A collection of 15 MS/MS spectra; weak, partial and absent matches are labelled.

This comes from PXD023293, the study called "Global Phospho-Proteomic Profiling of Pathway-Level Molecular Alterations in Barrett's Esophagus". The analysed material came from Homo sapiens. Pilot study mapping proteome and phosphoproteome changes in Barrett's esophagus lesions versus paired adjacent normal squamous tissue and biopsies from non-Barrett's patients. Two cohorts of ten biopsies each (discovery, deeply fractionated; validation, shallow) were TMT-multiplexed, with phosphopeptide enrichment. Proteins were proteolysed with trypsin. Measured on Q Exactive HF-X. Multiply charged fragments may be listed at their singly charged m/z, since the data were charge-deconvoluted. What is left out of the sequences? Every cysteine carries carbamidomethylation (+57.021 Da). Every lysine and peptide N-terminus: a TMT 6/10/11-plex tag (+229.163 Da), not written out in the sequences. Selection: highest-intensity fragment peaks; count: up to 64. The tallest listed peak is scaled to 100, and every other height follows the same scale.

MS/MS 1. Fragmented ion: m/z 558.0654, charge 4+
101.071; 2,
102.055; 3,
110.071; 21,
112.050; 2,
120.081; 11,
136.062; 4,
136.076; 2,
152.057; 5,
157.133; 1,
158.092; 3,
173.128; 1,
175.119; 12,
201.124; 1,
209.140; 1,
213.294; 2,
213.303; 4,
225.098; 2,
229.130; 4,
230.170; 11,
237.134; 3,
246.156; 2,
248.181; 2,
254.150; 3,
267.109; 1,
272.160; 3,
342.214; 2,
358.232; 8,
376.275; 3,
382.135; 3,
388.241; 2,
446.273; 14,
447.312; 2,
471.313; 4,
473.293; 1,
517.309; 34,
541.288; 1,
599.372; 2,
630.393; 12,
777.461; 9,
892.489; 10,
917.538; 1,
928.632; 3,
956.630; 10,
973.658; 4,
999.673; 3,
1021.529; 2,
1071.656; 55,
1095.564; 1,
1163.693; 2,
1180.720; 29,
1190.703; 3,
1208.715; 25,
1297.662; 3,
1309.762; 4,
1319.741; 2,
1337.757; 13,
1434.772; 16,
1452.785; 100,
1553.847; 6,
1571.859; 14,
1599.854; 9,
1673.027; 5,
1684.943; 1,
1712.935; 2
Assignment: QLQKDHEDFLASLAR
P(correct): 0.99
Calculated mass: 2228.2319 Da
Interpreted peaks: [(101.07, "imm(Q)"), (102.06, "imm(E)"), (110.07, "imm(H)"), (120.08, "imm(F)"), (158.09, "y1-NH3"), (173.13, "int(SL-CO)"), (175.12, "y1"), (201.12, "int(SL)"), (229.13, "y2-NH3"), (230.17, "whole tag"), (246.16, "y2"), (254.15, "int(LAS-H2O)"), (267.11, "int(HE)"), (272.16, "int(LAS)"), (342.21, "y3-NH3"), (358.23, "b1"), (382.14, "int(DHE)"), (446.27, "y4"), (471.31, "b2"), (473.29, "int(KD)"), (517.31, "y5"), (599.37, "b3"), (630.39, "y6"), (777.46, "y7"), (892.49, "y8"), (928.63, "a4"), (956.63, "b4"), (1021.53, "y9"), (1071.66, "b5"), (1180.72, "a6"), (1190.70, "b6-H2O"), (1208.72, "b6"), (1309.76, "a7"), (1319.74, "b7-H2O"), (1337.76, "b7"), (1434.77, "b8-H2O"), (1452.79, "b8"), (1571.86, "a9"), (1599.85, "b9"), (1684.94, "a10"), (1712.94, "b10")]

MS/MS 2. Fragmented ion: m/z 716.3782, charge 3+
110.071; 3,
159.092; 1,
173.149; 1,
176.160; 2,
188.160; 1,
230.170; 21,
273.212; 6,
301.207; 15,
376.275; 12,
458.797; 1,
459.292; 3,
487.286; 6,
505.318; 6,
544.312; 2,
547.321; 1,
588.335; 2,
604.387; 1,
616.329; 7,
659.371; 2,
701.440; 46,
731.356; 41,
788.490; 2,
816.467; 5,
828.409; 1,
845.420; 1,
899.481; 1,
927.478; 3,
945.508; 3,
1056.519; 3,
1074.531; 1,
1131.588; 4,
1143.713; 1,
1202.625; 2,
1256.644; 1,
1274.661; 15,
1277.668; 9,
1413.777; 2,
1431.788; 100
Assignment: QGDEVSVHYDPMIAK
P(correct): 0.60
Interpreted peaks: [(110.07, "imm(H)"), (230.17, "whole tag"), (376.28, "y1"), (788.49, "y5"), (828.41, "b6-NH3"), (845.42, "b6"), (927.48, "b7-NH3")]

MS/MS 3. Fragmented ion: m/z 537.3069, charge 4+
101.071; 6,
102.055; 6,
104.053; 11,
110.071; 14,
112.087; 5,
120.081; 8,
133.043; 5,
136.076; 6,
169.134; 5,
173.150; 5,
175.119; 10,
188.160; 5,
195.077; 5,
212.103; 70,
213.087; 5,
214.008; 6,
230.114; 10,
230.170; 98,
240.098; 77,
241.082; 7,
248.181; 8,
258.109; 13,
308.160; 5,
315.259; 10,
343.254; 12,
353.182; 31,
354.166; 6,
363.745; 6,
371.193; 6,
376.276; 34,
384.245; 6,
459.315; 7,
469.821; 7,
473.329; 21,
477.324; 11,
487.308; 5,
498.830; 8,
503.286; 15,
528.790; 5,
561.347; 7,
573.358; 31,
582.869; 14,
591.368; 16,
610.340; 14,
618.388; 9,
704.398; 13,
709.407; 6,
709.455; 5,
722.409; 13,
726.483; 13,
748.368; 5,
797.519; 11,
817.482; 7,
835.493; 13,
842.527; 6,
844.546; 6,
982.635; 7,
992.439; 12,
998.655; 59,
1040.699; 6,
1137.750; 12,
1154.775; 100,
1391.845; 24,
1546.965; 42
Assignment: ICMNEDPAKRPK
P(correct): 0.99
Calculated mass: 2145.2007 Da
Interpreted peaks: [(102.06, "imm(E)"), (104.05, "imm(M)"), (112.09, "imm(R-NH3)"), (133.04, "imm(C(cam))"), (230.17, "whole tag"), (315.26, "a1"), (343.25, "b1"), (376.28, "y1"), (473.33, "y2"), (503.29, "b2"), (748.37, "b4"), (992.44, "b6"), (1040.70, "y5-NH3"), (1137.75, "y6-NH3"), (1154.78, "y6")]

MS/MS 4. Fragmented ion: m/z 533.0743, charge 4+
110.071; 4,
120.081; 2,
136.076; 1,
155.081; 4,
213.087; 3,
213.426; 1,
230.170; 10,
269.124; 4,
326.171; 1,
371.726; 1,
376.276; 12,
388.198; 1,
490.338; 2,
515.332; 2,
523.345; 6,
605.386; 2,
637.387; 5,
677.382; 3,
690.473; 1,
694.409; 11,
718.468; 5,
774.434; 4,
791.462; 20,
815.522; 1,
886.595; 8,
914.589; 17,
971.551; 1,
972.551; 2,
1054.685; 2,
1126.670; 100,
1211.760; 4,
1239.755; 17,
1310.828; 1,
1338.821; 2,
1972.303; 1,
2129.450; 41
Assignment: MKPVPDLVPGNFK
P(correct): 0.99
Calculated mass: 2128.2687 Da
Interpreted peaks: [(120.08, "imm(F)"), (155.08, "int(PG)"), (213.09, "int(PD)"), (230.17, "whole tag"), (269.12, "int(PGN)"), (326.17, "int(PDL)"), (376.28, "y1"), (523.35, "y2"), (637.39, "y3"), (677.38, "y4-NH3"), (690.47, "a2"), (694.41, "y4"), (718.47, "b2"), (774.43, "y5-NH3"), (791.46, "y5"), (815.52, "b3"), (886.60, "a4"), (914.59, "b4"), (1126.67, "b6"), (1211.76, "a7"), (1239.76, "b7"), (1310.83, "a8"), (1338.82, "b8")]

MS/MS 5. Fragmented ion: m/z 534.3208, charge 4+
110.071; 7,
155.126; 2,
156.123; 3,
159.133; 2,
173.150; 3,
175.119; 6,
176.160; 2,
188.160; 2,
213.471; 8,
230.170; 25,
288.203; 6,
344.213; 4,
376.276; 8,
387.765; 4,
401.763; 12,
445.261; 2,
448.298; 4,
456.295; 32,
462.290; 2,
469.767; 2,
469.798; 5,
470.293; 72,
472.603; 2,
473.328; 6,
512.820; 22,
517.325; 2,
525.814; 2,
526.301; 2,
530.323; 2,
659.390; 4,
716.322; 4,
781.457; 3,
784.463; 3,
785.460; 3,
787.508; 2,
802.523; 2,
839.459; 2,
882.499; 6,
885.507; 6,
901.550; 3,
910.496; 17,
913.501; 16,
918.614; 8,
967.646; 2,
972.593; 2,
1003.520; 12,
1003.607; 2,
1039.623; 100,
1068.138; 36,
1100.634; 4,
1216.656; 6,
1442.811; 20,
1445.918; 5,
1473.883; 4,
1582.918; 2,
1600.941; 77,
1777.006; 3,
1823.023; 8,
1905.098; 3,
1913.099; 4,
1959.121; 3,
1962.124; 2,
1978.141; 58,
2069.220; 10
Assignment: AKENAEDAGGKK
P(correct): 0.90
Calculated mass: 2133.2565 Da
Interpreted peaks: [(230.17, "whole tag"), (376.28, "y1"), (517.33, "y6(2+)"), (787.51, "b3"), (901.55, "b4"), (918.61, "y5"), (972.59, "b5"), (1216.66, "b7")]

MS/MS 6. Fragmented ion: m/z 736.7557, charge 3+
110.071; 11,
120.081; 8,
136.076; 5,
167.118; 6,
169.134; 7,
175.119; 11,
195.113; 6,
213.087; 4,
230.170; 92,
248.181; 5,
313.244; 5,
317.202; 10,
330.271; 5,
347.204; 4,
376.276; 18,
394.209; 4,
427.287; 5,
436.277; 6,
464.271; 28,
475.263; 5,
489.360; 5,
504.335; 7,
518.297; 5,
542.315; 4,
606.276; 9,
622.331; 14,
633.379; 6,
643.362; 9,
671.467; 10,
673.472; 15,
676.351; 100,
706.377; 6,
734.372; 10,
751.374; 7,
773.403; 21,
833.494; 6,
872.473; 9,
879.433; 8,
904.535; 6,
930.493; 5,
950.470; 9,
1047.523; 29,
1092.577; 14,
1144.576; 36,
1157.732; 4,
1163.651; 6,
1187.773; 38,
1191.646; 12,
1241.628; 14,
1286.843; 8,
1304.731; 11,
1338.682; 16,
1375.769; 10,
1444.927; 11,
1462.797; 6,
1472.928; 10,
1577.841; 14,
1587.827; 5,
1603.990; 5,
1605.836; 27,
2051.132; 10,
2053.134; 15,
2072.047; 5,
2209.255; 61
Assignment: CTDKEVLASLEQK
P(correct): 0.90
Calculated mass: 2207.2440 Da
Interpreted peaks: [(230.17, "whole tag"), (376.28, "y1"), (504.34, "y2"), (606.28, "b3"), (633.38, "y3"), (833.49, "y5"), (904.54, "y6"), (1092.58, "b5"), (1163.65, "a6"), (1191.65, "b6"), (1304.73, "b7"), (1375.77, "b8"), (1462.80, "b9")]

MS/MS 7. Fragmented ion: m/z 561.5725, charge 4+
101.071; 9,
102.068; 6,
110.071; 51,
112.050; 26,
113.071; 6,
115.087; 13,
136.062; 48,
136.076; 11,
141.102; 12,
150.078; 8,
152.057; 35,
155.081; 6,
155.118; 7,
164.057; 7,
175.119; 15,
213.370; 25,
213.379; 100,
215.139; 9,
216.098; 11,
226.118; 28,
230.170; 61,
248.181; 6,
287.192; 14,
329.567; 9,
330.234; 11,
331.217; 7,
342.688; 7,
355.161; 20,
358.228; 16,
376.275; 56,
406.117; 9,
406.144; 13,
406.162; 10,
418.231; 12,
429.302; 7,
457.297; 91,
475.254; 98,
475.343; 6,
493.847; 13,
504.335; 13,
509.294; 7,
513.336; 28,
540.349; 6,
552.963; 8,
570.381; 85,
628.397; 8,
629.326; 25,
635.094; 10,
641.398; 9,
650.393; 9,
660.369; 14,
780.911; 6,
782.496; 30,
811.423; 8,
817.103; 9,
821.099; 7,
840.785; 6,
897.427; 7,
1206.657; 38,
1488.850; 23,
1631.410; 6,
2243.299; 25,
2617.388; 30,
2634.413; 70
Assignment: GAVLPQEISQVNQHHK
P(correct): 0.99
Calculated mass: 2242.2588 Da
Interpreted peaks: [(101.07, "imm(Q)"), (110.07, "imm(H)"), (230.17, "whole tag"), (287.19, "b1"), (330.23, "a2"), (355.16, "int(PQE)"), (358.23, "b2"), (376.28, "y1"), (429.30, "a3"), (457.30, "b3"), (513.34, "y2"), (570.38, "b4"), (650.39, "y3"), (660.37, "y9(2+)"), (1206.66, "y8")]

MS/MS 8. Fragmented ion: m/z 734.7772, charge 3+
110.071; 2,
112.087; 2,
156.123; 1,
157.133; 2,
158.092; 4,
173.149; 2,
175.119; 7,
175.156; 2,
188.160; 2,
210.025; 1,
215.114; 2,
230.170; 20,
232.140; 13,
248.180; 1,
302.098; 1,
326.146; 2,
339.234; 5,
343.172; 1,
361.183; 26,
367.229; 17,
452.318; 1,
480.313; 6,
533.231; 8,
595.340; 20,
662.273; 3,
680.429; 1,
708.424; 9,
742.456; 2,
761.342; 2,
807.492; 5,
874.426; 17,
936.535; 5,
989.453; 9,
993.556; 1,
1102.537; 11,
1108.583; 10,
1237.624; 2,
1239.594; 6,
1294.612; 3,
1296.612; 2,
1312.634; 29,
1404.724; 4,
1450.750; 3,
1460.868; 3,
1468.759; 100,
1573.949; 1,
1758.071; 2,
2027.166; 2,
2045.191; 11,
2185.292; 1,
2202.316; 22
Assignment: NTKKEGDLIAAQAR
P(correct): 0.90
Calculated mass: 2201.3101 Da
Interpreted peaks: [(112.09, "imm(R-NH3)"), (158.09, "y1-NH3"), (175.12, "y1"), (230.17, "whole tag"), (742.46, "y7"), (1460.87, "b7"), (1573.95, "b8"), (1758.07, "b10"), (2202.32, "parent")]

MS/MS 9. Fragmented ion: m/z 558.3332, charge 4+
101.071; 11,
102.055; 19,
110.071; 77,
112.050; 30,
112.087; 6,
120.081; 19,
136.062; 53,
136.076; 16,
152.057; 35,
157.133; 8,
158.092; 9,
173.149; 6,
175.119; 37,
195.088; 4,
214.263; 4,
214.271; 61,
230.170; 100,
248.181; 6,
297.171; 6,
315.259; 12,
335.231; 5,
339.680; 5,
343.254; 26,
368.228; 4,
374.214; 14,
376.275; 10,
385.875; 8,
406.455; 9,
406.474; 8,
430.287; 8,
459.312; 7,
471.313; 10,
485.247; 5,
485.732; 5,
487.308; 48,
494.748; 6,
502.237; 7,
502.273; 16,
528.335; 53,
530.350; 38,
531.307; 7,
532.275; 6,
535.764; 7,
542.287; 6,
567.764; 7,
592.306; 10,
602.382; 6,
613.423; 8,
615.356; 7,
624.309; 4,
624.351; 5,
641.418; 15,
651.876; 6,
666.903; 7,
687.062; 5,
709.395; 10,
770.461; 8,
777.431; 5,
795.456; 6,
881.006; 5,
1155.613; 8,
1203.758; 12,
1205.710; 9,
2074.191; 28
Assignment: LQGLEQEAENKKR
P(correct): 0.99
Calculated mass: 2229.3050 Da
Interpreted peaks: [(101.07, "imm(Q)"), (102.06, "imm(E)"), (112.09, "imm(R-NH3)"), (158.09, "y1-NH3"), (175.12, "y1"), (230.17, "whole tag"), (315.26, "a1"), (335.23, "y4(3+)"), (343.25, "b1"), (471.31, "b2"), (528.34, "b3"), (602.38, "y6(2+)"), (613.42, "a4"), (641.42, "b4"), (666.90, "y7(2+)"), (770.46, "b5"), (795.46, "y9(2+)"), (1203.76, "y6")]

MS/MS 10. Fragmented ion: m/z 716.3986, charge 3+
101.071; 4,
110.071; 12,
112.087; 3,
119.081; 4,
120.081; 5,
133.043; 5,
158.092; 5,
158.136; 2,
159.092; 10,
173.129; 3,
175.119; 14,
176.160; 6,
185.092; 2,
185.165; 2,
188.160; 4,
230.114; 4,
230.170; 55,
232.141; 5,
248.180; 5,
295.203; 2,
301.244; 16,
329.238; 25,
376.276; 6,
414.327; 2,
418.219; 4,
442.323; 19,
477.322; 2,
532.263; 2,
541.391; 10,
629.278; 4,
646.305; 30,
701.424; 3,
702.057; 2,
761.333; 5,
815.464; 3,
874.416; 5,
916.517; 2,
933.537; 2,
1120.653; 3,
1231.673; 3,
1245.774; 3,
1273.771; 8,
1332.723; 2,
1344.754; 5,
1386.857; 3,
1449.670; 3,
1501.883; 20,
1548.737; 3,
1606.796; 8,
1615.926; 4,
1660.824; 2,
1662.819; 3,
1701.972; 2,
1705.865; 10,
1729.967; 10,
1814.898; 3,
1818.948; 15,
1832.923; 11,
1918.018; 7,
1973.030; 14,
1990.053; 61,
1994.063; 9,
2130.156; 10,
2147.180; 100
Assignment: VIVCNTKLDNNWGR
P(correct): 0.99
Calculated mass: 2146.1723 Da
Interpreted peaks: [(112.09, "imm(R-NH3)"), (133.04, "imm(C(cam))"), (158.09, "y1-NH3"), (159.09, "imm(W)"), (175.12, "y1"), (230.17, "whole tag"), (232.14, "y2"), (301.24, "a1"), (329.24, "b1"), (414.33, "a2"), (418.22, "y3"), (442.32, "b2"), (532.26, "y4"), (541.39, "b3"), (629.28, "y5-NH3"), (646.31, "y5"), (701.42, "b4"), (761.33, "y6"), (815.46, "b5"), (874.42, "y7"), (916.52, "b6"), (1231.67, "y8"), (1245.77, "a7"), (1273.77, "b7"), (1332.72, "y9"), (1386.86, "b8"), (1501.88, "b9"), (1606.80, "y11"), (1615.93, "b10"), (1701.97, "a11"), (1705.87, "y12"), (1729.97, "b11"), (1818.95, "y13"), (2147.18, "parent")]

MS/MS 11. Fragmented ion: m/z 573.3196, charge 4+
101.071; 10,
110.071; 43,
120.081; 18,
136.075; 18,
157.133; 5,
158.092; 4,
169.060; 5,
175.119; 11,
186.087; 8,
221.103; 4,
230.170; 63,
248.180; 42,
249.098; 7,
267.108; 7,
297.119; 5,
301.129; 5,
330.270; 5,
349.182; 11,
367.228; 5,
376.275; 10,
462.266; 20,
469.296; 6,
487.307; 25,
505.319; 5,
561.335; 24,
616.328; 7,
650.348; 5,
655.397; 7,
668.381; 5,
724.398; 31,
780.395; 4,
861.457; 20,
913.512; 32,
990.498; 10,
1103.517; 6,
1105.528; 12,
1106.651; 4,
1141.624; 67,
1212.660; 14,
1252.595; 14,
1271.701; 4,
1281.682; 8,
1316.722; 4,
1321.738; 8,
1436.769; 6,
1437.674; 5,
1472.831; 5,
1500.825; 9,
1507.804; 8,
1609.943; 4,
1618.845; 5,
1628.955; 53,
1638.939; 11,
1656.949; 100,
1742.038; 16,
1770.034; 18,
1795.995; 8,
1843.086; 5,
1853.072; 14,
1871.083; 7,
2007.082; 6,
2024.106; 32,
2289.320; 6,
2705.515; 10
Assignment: GLSPAQADSQFLENAKR
P(correct): 0.90
Calculated mass: 2289.2483 Da
Interpreted peaks: [(101.07, "imm(Q)"), (120.08, "imm(F)"), (158.09, "y1-NH3"), (175.12, "y1"), (230.17, "whole tag"), (469.30, "b3-H2O"), (487.31, "b3"), (655.40, "b5"), (1106.65, "y7"), (1321.74, "y9"), (1436.77, "y10"), (1507.80, "y11"), (1618.85, "y12-NH3")]

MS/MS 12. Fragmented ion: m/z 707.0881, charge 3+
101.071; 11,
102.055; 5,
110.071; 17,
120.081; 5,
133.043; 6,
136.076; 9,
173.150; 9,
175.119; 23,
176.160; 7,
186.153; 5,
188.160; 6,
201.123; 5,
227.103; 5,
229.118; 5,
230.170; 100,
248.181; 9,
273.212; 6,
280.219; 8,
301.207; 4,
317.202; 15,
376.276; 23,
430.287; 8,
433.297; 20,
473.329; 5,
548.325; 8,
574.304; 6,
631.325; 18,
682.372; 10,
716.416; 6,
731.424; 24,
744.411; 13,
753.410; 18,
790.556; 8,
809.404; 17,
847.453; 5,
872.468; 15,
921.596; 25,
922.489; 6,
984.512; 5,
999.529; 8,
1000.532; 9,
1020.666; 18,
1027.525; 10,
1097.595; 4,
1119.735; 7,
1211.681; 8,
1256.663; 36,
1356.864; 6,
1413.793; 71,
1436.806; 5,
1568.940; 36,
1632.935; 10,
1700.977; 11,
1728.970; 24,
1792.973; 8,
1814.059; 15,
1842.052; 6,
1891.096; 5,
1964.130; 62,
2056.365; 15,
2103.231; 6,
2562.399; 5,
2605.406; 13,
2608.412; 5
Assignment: AGSEGLQQVVGMKK
P(correct): 0.98
Calculated mass: 2118.2439 Da
Interpreted peaks: [(101.07, "imm(Q)"), (102.06, "imm(E)"), (230.17, "whole tag"), (273.21, "a1"), (301.21, "b1"), (376.28, "y1"), (574.30, "b4"), (631.33, "b5"), (716.42, "a6"), (744.41, "b6"), (872.47, "b7"), (921.60, "y4"), (1000.53, "b8"), (1020.67, "y5"), (1119.74, "y6")]

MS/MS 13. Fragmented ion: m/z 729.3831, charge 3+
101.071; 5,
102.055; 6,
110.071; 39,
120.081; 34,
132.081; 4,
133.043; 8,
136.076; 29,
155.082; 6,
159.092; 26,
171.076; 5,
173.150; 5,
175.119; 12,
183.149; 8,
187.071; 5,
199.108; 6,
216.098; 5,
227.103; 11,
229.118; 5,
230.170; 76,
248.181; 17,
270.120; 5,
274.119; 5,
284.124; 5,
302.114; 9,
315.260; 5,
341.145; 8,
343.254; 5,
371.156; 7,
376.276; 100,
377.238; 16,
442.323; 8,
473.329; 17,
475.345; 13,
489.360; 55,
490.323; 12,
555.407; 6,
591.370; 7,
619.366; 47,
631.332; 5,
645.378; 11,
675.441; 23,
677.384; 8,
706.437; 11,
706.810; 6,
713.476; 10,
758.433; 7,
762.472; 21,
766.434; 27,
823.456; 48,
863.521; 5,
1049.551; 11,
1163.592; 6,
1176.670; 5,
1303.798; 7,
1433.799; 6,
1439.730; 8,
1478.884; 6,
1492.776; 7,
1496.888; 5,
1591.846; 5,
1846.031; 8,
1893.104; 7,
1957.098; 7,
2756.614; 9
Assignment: FLEFGPENCTSWIK
P(correct): 0.99
Calculated mass: 2185.1284 Da
Interpreted peaks: [(102.06, "imm(E)"), (120.08, "imm(F)"), (133.04, "imm(C(cam))"), (155.08, "int(GP)"), (159.09, "imm(W)"), (199.11, "int(PE-CO)"), (227.10, "int(PE)"), (230.17, "whole tag"), (274.12, "int(SW)"), (284.12, "int(GPE)"), (341.15, "int(PEN)"), (376.28, "y1"), (377.24, "b1"), (489.36, "y2"), (490.32, "b2"), (591.37, "a3"), (619.37, "b3"), (675.44, "y3"), (762.47, "y4"), (766.43, "b4"), (823.46, "b5"), (863.52, "y5"), (1049.55, "b7"), (1163.59, "b8")]

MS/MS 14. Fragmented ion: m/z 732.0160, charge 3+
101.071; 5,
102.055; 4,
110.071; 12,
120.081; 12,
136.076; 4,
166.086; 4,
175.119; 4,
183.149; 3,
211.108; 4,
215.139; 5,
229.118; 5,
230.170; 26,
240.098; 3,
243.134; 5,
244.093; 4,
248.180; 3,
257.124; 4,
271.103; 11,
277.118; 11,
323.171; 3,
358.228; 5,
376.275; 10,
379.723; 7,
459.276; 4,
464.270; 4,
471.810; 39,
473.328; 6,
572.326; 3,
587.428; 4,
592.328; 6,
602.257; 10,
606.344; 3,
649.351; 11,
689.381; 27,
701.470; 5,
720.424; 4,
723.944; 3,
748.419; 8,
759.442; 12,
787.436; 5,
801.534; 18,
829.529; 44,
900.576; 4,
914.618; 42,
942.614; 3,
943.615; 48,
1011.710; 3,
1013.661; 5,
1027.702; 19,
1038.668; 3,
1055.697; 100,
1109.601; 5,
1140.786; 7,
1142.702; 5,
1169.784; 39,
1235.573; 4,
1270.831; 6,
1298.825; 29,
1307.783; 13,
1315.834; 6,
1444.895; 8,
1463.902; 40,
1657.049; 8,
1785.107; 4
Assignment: YAQGVNEDEIMLPSFHD
P(correct): 0.90
Calculated mass: 2193.0251 Da
Interpreted peaks: [(101.07, "imm(Q)"), (102.06, "imm(E)"), (110.07, "imm(H)"), (120.08, "imm(F)"), (136.08, "imm(Y)"), (230.17, "whole tag"), (271.10, "y2"), (464.27, "b2"), (592.33, "b3"), (602.26, "y5"), (649.35, "b4"), (720.42, "a5"), (748.42, "b5"), (1235.57, "b9")]

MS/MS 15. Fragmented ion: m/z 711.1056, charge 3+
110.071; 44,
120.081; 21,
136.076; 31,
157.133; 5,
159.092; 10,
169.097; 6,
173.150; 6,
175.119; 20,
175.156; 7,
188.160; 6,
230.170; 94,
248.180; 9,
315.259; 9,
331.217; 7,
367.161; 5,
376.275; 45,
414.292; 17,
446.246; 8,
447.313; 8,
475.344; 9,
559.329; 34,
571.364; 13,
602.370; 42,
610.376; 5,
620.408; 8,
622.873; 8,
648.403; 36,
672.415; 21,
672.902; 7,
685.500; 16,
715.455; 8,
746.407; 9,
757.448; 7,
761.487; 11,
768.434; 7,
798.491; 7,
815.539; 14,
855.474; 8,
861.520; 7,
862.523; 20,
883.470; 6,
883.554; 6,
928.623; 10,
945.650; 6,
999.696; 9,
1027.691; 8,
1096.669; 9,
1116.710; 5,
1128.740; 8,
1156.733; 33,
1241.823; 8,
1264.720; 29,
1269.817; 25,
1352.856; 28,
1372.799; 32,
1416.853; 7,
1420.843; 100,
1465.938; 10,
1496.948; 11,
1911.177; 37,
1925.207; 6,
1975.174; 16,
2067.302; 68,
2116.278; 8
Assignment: LLDKVELM[Oxidation]LPEK
P(correct): 0.99
Calculated mass: 2130.2942 Da
Interpreted peaks: [(230.17, "whole tag"), (315.26, "a1"), (376.28, "y1"), (559.33, "y10(3+)"), (571.36, "b3"), (602.37, "y3"), (715.46, "y4"), (798.49, "y5-CH4SO"), (928.62, "b4"), (999.70, "a5"), (1027.69, "b5"), (1128.74, "a6"), (1156.73, "b6"), (1241.82, "a7"), (1269.82, "b7"), (1352.86, "b8-CH4SO"), (1416.85, "b8"), (1465.94, "b9-CH4SO"), (1496.95, "y9-CH4SO")]